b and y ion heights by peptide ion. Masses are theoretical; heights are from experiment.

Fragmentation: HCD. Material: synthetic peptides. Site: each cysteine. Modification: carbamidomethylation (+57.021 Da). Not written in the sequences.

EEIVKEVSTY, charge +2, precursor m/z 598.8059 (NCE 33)
182.08	100	y1
259.09	59	b2
283.13	47	y2
370.16	5	y3
372.18	21	b3
469.23	1	y4
471.24	6	b4
508.27	2	b9^2
598.27	5	y5
726.37	35	y6
728.38	12	b6
825.44	27	y7
827.45	9	b7
914.48	7	b8
938.52	13	y8
1015.53	2	b9

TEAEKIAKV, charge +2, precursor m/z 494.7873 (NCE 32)
118.09	10	y1
231.10	97	b2
246.18	20	y2
302.13	15	b3
317.22	14	y3
379.74	16	y7^2
430.30	10	y4
431.18	8	b4
436.25	10	b8^2
444.26	11	y8^2
558.40	17	y5
559.27	5	b5
672.36	13	b6
687.44	19	y6
743.39	17	b7
758.48	100	y7
871.49	4	b8
887.52	10	y8

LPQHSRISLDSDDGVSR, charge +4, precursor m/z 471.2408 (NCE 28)
175.12	9	y1
181.11	4	y3^2
209.62	2	y4^2
211.14	4	b2
262.15	100	y2
267.14	4	y5^2
339.20	2	b3
360.20	3	b6^2
361.22	22	y3
383.21	6	b10^3
412.22	4	b11^3
416.74	2	b7^2
418.24	48	y4
450.57	1	b12^3
460.26	9	b8^2
476.26	3	b4
488.91	1	b13^3
507.91	1	b14^3
515.25	6	y14^3
516.80	7	b9^2
533.27	29	y5
574.31	38	b10^2
590.29	1	y16^3
617.83	20	b11^2
648.29	6	y6
675.34	35	b12^2
719.39	1	b6
732.86	9	b13^2
735.33	1	y7
761.37	21	b14^2
832.48	2	b7
919.51	1	b8